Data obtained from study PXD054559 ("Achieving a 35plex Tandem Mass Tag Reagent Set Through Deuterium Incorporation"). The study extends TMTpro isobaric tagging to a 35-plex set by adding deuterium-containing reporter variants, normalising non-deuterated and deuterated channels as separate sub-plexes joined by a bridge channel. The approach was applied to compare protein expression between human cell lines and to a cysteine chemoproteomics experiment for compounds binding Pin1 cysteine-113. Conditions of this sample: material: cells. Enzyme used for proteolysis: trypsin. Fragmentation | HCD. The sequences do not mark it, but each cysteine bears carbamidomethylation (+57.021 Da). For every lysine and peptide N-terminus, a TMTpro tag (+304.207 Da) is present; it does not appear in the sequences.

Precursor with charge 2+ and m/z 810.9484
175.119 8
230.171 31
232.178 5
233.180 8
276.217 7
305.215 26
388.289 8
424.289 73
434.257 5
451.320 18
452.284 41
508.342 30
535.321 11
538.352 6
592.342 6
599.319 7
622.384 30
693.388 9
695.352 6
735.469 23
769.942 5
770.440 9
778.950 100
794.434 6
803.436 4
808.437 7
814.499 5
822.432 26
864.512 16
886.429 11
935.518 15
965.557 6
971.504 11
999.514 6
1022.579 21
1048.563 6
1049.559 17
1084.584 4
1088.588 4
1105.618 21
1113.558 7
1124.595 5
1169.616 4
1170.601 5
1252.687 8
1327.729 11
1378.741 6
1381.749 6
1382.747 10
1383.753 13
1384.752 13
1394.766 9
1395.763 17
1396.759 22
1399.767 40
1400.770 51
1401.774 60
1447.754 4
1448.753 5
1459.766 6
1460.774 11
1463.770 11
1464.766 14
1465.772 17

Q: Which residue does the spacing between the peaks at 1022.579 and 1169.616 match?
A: That is a gap of 147.037, so it matches methionine (M) with oxidation (residue mass 147.035).

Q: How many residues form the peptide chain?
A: Number of residues: 9.

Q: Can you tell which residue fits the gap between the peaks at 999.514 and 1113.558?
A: Here the gap is 114.044, a match for asparagine (N) with its residue mass of 114.043.

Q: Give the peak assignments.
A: [(305.22, "cleaved tag"), (424.29, "a(1)+"), (451.32, "y(1)+"), (452.28, "b(1)+"), (508.34, "y(2)+"), (535.32, "b(2)-CH4SO+"), (592.34, "b(3)-CH4SO+"), (599.32, "b(2)+"), (622.38, "y(3)+"), (693.39, "b(4)-CH4SO+"), (735.47, "y(4)+"), (778.95, "precursor-CH4SO++"), (822.43, "b(5)-CH4SO+"), (864.51, "y(5)+"), (886.43, "b(5)+"), (935.52, "b(6)-CH4SO+"), (965.56, "y(6)+"), (999.51, "b(6)+"), (1022.58, "y(7)+"), (1049.56, "b(7)-CH4SO+"), (1105.62, "y(8)-CH4SO+"), (1113.56, "b(7)+"), (1169.62, "y(8)+")]

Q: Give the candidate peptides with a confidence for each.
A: FM[Oxidation]GTELNGK (very high, 99%)

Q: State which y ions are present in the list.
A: y1, y2, y3, y4, y5, y6, y7 and y8.

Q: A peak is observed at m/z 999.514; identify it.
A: At m/z 999.514 the ion is b(6)+, which denotes the first 6 residues (FMGTEL), charge 1+.